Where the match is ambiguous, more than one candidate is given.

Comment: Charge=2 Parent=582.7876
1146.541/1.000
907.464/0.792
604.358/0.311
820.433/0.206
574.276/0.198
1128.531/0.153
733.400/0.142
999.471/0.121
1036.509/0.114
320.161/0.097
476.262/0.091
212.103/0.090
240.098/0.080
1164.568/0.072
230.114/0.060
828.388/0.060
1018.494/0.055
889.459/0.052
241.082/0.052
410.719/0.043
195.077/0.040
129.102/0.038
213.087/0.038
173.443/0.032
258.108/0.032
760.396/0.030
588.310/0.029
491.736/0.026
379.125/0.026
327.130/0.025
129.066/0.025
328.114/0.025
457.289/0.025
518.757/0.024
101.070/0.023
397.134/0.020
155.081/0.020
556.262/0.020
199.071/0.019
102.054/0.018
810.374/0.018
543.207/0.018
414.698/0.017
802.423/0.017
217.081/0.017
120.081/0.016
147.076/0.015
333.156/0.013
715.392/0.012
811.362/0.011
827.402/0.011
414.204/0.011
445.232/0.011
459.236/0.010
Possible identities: {"QESSEKRPGF": "very strong"}
Chemical formula: C49H77N15O18 | Calculated monoisotopic mass: 1163.5571 Da | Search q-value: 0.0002 | From protein: Inactive rhomboid protein 2 (RHBDF2, Q6PJF5) | Protein's organism: Homo sapiens | Order not fixed by the main ion series: P8-F10
Assigned peaks:
- y8, 907.464
- y5, 604.358
- y7, 820.433
- prec-NH3++, 574.276
- y6, 733.400
- y9, 1036.509
- y3, 320.161
- y4, 476.262
- b2-H2O, 240.098
- prec, 1164.568
- a2, 230.114
- b7-NH3, 828.388
- y9-H2O, 1018.494
- y8-H2O, 889.459
- b2-NH3, 241.082
- y7++, 410.719
- b2, 258.108
- b9-NH3++, 491.736
- b3-H2O, 327.130
- b3-NH3, 328.114
- y9++, 518.757
- a1, 101.070
- int(PG), 155.081
- int(ES-H2O), 199.071
- imm. E, 102.054
- b5-H2O, 543.207
- b7-NH3++, 414.698
- y7-H2O, 802.423
- int(ES), 217.081
- imm. F, 120.081
- y6-H2O, 715.392
- b7-H2O, 827.402
- b7-H2O++, 414.204
- y8-H2O++, 445.232
- y4-NH3, 459.236

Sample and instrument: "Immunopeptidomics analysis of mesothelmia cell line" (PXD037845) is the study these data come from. The sample originates from Homo sapiens. Protease treatment was omitted before the peptides were measured. Note that the instrument was Orbitrap Fusion.